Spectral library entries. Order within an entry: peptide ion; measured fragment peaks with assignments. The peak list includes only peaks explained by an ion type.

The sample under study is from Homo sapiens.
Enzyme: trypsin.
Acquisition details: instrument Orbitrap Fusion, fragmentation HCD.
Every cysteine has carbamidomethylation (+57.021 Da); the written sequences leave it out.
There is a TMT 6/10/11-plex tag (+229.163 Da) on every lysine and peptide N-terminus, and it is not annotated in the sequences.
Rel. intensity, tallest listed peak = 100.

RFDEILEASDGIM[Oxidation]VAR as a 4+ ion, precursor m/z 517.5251
566.814 ... 100 [b_7++]
492.260 ... 75 [y_4]
731.873 ... 73 [b_11++]
428.262 ... 60 [y_4-CH4SO]
602.333 ... 56 [b_8++]
120.081 ... 46 [imm F]
502.293 ... 40 [b_6++]
230.170 ... 37 [cleaved tag]
345.224 ... 36 [y_3]
703.361 ... 31 [b_10++]
175.119 ... 22 [y_1]
605.347 ... 21 [y_5]
246.156 ... 20 [y_2]
636.845 ... 17 [b_9-H2O++]
445.750 ... 17 [b_5++]
324.687 ... 15 [b_3++]
645.847 ... 15 [b_9++]
598.365 ... 14 [y_6-CH4SO]
389.208 ... 14 [b_4++]
356.221 ... 13 [internal EIL]
722.871 ... 13 [b_11-H2O++]
Certainty: firm, 99%

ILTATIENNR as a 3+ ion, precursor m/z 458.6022
532.247 ... 100 [y_4]
557.386 ... 48 [b_3]
628.423 ... 45 [b_4]
645.332 ... 41 [y_5]
403.204 ... 36 [y_3]
456.338 ... 34 [b_2]
729.472 ... 31 [b_5]
343.254 ... 29 [b_1]
539.376 ... 29 [b_3-H2O]
711.461 ... 26 [b_5-H2O]
746.379 ... 21 [y_6]
230.170 ... 20 [cleaved tag]
187.144 ... 17 [internal LT-CO]
514.237 ... 14 [y_4-H2O]
610.414 ... 10 [b_4-H2O]
175.119 ... 9 [y_1]
315.259 ... 7 [a_1]
272.135 ... 7 [y_2-NH3]
515.224 ... 7 [y_4-NH3]
600.433 ... 6 [a_4]
386.178 ... 6 [y_3-NH3]
701.476 ... 6 [a_5]
215.139 ... 5 [internal LT]
289.162 ... 5 [y_2]
817.415 ... 4 [y_7]
529.391 ... 3 [a_3]
799.408 ... 3 [y_7-H2O]
628.302 ... 3 [y_5-NH3]
158.092 ... 3 [y_1-NH3]
173.092 ... 3 [internal TA]
728.368 ... 3 [y_6-H2O]
Certainty: firm, 99%

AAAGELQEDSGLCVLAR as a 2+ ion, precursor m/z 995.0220
875.476 ... 100 [y_8]
629.345 ... 65 [b_5]
230.170 ... 65 [cleaved tag]
1114.555 ... 61 [b_9]
372.244 ... 48 [b_2]
301.207 ... 45 [b_1]
986.511 ... 42 [precursor-NH3++]
1688.830 ... 39 [y_16]
1546.751 ... 38 [y_14]
175.119 ... 35 [y_1]
1360.687 ... 35 [y_12]
742.430 ... 35 [b_6]
1617.789 ... 33 [y_15]
443.282 ... 33 [b_3]
870.488 ... 28 [b_7]
273.212 ... 27 [a_1]
986.013 ... 26 [precursor-H2O++]
1247.605 ... 25 [y_11]
999.529 ... 24 [b_8]
990.504 ... 22 [y_9]
1119.551 ... 22 [y_10]
1258.606 ... 18 [b_11]
500.303 ... 16 [b_4]
344.249 ... 14 [a_2]
1371.701 ... 13 [b_12]
1630.787 ... 12 [b_14]
1489.722 ... 11 [y_13]
788.448 ... 11 [y_7]
618.338 ... 9 [y_5]
1201.590 ... 9 [b_10]
601.352 ... 8 [a_5]
246.155 ... 8 [y_2]
415.285 ... 8 [a_3]
359.239 ... 8 [y_3]
1743.871 ... 7 [b_15]
1531.729 ... 7 [b_13]
133.042 ... 6 [imm C(cam)]
714.435 ... 6 [a_6]
Certainty: firm, 99%

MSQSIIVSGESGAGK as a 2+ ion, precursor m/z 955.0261
921.484 ... 100 [y_8]
889.502 ... 83 [b_6]
776.417 ... 80 [b_5]
1020.553 ... 79 [y_9]
230.170 ... 76 [cleaved tag]
1133.635 ... 67 [y_10]
663.333 ... 56 [b_4]
988.569 ... 55 [b_7]
648.388 ... 44 [y_5]
834.452 ... 39 [y_7]
946.022 ... 37 [precursor-H2O++]
361.210 ... 35 [b_1]
576.301 ... 34 [b_3]
433.297 ... 30 [y_2]
1333.754 ... 29 [y_12]
748.423 ... 26 [a_5]
1548.842 ... 25 [y_14]
1075.603 ... 24 [b_8]
448.242 ... 23 [b_2]
561.357 ... 19 [y_4]
333.216 ... 19 [a_1]
1261.671 ... 18 [b_10]
376.276 ... 17 [y_1]
1246.715 ... 17 [y_11]
504.333 ... 12 [y_3]
758.406 ... 12 [b_5-H2O]
548.307 ... 12 [a_3]
1476.757 ... 12 [b_13]
635.338 ... 9 [a_4]
1132.626 ... 8 [b_9]
1461.813 ... 7 [y_13]
1533.777 ... 7 [b_14]
861.511 ... 6 [a_6]
1405.721 ... 5 [b_12]
645.324 ... 5 [b_4-H2O]
1348.699 ... 5 [b_11]
903.476 ... 5 [y_8-H2O]
420.247 ... 5 [a_2]
1002.543 ... 5 [y_9-H2O]
1115.626 ... 4 [y_10-H2O]
558.290 ... 4 [b_3-H2O]
Certainty: firm, 99%